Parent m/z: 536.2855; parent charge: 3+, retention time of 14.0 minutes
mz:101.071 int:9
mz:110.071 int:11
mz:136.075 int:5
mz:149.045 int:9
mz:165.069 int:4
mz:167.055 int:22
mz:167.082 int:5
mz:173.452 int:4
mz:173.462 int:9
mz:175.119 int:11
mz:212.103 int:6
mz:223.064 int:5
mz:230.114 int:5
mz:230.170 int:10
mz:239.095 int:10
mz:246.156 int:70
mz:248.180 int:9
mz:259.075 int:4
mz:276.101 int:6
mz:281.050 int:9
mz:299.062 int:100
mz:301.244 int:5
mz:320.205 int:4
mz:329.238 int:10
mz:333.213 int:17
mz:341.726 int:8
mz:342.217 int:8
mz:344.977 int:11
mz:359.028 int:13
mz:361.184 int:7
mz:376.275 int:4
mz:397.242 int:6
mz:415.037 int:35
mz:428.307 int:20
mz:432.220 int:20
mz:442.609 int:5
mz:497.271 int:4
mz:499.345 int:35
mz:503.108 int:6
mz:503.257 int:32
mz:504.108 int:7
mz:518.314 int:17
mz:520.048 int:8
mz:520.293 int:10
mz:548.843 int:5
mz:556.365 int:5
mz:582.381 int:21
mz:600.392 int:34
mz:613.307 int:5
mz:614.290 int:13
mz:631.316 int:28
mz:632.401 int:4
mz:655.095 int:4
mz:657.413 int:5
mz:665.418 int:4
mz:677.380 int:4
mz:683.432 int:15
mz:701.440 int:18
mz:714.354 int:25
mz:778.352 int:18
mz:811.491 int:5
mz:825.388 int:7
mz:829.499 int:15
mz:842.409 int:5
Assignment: (tmt)-VVATTQM(ox)QAADAR [very strong, 99%]
Monoisotopic mass: 1605.8347 Da
Explained intensity: 53%
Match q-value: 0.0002
Protein match: Aminopeptidase N (ANPEP, P15144)
Location: 206-218
Protein's organism: Homo sapiens
Precursor neutral mass: 1605.835 Da
Residues whose order the peaks leave open: none
Ions assigned:
mz,ion
101.071,imm(Q)
175.119,y1
212.103,int TQ-H2O
230.114,int TQ
230.170,tag ion
246.156,y2
276.101,int QM(ox)
301.244,a1
329.238,b1
361.184,y3
428.307,b2
432.220,y4
499.345,b3
503.257,y5
582.381,b4-H2O
600.392,b4
613.307,y6-H2O
614.290,y6-NH3
631.316,y6
683.432,b5-H2O
701.440,b5
714.354,y7-CH4SO
778.352,y7
811.491,b6-H2O
829.499,b6
842.409,y8-CH4SO

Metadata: Taxonomy: Homo sapiens. Sample details: material: sperm from semen; clinical group: normal. Digested with trypsin. The fragmentation method was HCD, and the measurements were made on Orbitrap Fusion.